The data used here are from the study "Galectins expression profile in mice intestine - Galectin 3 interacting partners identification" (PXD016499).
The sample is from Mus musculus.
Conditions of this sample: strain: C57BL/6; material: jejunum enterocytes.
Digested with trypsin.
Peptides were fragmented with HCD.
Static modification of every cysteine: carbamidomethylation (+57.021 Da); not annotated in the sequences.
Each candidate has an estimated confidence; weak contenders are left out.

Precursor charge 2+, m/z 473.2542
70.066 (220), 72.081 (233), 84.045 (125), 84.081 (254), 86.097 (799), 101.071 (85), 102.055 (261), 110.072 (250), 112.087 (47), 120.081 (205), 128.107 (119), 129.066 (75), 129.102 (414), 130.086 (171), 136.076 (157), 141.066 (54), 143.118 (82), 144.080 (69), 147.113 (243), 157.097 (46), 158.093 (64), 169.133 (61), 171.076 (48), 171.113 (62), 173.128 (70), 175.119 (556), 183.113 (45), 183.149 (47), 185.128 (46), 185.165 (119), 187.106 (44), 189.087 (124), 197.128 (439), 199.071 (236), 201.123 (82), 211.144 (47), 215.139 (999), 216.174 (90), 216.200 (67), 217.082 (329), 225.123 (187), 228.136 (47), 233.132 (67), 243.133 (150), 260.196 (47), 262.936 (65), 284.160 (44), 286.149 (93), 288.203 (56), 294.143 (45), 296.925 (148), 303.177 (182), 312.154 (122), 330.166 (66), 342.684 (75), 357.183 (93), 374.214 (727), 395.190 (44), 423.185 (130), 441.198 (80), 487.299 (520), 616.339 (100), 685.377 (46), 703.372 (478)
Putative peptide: ELSEIAQR, confident
Modified residues: none | Molecular formula: C39H68N12O15 | Calculated mass: 944.4927 Da | Precursor mass error: +1.2 ppm | Protein: Fructose-bisphosphate aldolase B (Aldob, Q91Y97) | Position in protein: 15-22 | Organism: Mus musculus | Residues whose order the peaks leave open: E1-L2
Ions assigned:
y1	175.119
y2	303.177
y3	374.214
y4	487.299
y5	616.339
y6	703.372
b2	243.133
b3	330.166
y1-NH3	158.093
y2-NH3	286.149
b2-H2O	225.123
b3-H2O	312.154
b4-H2O	441.198
a1	102.055
a2	215.139
int LS-CO	173.128
int LS-H2O	183.113
int IA	185.128
int SE-CO	189.087
int SE-H2O	199.071
int LS	201.123
int SE	217.082
immonium E-H2O	84.045
immonium L/I	86.097
immonium Q	101.071
immonium R-NH3	112.087